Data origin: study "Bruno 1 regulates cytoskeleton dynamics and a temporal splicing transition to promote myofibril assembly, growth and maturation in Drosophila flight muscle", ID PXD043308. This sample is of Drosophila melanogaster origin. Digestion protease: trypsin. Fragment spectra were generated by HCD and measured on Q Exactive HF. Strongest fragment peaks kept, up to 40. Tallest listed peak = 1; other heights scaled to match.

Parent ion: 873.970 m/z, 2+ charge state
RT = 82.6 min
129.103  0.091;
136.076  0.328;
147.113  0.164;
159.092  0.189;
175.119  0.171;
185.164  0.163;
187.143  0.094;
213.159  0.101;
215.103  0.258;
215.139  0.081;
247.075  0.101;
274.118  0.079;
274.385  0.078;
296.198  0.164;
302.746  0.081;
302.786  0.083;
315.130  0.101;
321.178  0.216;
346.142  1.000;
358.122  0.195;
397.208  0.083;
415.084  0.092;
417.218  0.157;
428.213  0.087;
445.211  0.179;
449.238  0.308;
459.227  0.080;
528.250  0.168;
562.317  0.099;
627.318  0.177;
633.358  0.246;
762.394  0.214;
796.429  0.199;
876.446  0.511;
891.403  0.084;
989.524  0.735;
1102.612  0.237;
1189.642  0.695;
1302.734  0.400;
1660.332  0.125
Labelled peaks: 147.11 (y1), 321.18 (y3), 449.24 (y4), 562.32 (y5), 633.36 (y6), 762.39 (y7), 876.45 (y8), 989.52 (y9), 1102.61 (y10), 1189.64 (y11), 1302.73 (y12), 215.10 (b2), 346.14 (b3), 445.21 (b4), 129.10 (y1-H2O), 627.32 (b6-H2O), 417.22 (a4), 185.16 (int. VL-CO), 213.16 (int. VL), 247.08 (int. DM), 315.13 (int. NEA), 428.21 (int. LNEA), 459.23 (int. DMVL)
Best match: VDMVLSILNEAIQSSK
Estimated probability: 0.99
Not ruled out: n/a
Monoisotopic mass: 1745.9233 Da
Intensity explained: 73%
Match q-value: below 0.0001
Precursor neutral mass: 1745.925 Da